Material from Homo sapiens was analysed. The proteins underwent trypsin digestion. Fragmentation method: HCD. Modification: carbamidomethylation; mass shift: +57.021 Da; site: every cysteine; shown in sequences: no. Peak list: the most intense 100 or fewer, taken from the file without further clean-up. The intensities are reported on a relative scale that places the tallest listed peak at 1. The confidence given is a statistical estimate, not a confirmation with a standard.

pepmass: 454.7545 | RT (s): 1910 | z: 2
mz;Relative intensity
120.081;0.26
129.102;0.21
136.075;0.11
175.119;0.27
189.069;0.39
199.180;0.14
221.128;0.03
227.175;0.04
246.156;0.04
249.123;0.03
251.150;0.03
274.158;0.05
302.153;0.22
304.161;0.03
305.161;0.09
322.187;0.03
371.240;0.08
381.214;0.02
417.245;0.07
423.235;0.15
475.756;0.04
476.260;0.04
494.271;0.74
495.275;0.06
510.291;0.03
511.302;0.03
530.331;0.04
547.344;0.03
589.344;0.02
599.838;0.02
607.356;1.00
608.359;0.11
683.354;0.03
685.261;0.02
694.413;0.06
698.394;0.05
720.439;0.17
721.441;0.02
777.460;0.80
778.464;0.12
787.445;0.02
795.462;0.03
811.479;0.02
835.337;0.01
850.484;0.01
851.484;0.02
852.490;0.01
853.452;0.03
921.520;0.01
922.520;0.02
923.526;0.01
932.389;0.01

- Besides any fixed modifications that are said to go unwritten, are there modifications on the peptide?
  No, none.

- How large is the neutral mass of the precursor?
  In daltons, 907.494, from (m/z − 1.00728) × 2.

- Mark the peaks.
  120.081 -> imm. F | 175.119 -> y1 | 189.069 -> b2 | 199.180 -> int(II-CO) | 221.128 -> int(TF-CO) | 227.175 -> int(II) | 249.123 -> int(TF) | 274.158 -> a3 | 302.153 -> b3 | 305.161 -> y2-NH3 | 322.187 -> y2 | 423.235 -> y3 | 476.260 -> y4-H2O | 494.271 -> y4 | 495.275 -> y4 M+1 | 589.344 -> y5-H2O | 607.356 -> y5 | 608.359 -> y5 M+1 | 720.439 -> y6 | 721.441 -> y6 M+1 | 777.460 -> y7 | 778.464 -> y7 M+1

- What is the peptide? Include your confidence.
  MGIIATFR
Assignment confidence: 99%
Other contenders: none in contention

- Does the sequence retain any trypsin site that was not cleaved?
  None were missed.

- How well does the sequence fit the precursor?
  The calculated value is m/z 454.7548, and the resulting error is -0.6 ppm.